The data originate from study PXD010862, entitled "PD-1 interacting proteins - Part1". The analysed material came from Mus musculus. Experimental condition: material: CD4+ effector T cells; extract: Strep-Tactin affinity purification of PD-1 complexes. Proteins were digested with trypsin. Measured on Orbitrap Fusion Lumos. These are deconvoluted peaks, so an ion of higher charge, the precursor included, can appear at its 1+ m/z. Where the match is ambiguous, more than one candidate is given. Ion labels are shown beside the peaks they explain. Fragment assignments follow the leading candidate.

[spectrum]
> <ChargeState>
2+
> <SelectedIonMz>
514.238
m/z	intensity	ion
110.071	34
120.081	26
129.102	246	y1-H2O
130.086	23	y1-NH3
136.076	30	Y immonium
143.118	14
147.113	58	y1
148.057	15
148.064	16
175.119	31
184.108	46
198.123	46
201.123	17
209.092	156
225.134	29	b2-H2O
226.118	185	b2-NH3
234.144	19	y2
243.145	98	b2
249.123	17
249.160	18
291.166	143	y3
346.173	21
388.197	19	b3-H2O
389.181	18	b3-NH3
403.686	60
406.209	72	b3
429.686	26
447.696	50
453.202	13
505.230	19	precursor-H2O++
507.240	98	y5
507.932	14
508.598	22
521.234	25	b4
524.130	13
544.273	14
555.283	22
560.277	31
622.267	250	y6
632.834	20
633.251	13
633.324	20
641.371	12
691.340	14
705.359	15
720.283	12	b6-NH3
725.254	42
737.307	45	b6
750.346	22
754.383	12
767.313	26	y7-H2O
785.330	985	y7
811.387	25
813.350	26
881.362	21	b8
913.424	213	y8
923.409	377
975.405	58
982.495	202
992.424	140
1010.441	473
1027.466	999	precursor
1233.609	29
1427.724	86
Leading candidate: NKYDTDGSK
Estimated probability: 99%
Explained intensity: 61%
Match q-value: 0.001
Protein: Actin-related protein 3 (Actr3, Q99JY9)
Residues: 243-251
Protein's organism: Mus musculus
Precursor neutral mass: 1026.461 Da
Stretches of unproven order: T5-D6